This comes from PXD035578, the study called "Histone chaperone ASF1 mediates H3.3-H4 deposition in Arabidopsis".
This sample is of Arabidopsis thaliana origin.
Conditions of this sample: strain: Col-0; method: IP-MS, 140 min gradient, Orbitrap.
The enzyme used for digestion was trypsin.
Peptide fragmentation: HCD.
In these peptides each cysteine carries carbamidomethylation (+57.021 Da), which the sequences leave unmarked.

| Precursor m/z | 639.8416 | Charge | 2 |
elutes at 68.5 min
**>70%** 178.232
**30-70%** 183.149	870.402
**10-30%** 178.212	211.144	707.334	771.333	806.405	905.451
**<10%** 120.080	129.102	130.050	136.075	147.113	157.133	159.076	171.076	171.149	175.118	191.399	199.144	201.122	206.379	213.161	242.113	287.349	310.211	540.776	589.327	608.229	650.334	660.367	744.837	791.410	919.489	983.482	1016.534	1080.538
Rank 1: VVPIVGGM(+15.99)FSEK, 90%
Molecular formula: C58H95N13O17S | Share of listed intensity explained: 38% | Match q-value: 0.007 | Measured neutral mass: 1277.669 Da | Order not shown by the fragments: G6-E11
Annotation: 120.080 [Imm-F]; 129.102 [y(1)-H2O+]; 147.113 [y(1)+]; 171.149 [a(2)+]; 199.144 [b(2)+]; 310.211 [int. VPI]; 540.776 [y(10)++]; 707.334 [y(7)-CH4SO+]; 771.333 [y(7)+]; 806.405 [y(8)-CH4SO+]; 870.402 [y(8)+]; 919.489 [y(9)-CH4SO+]; 983.482 [y(9)+]; 1016.534 [y(10)-CH4SO+]; 1080.538 [y(10)+]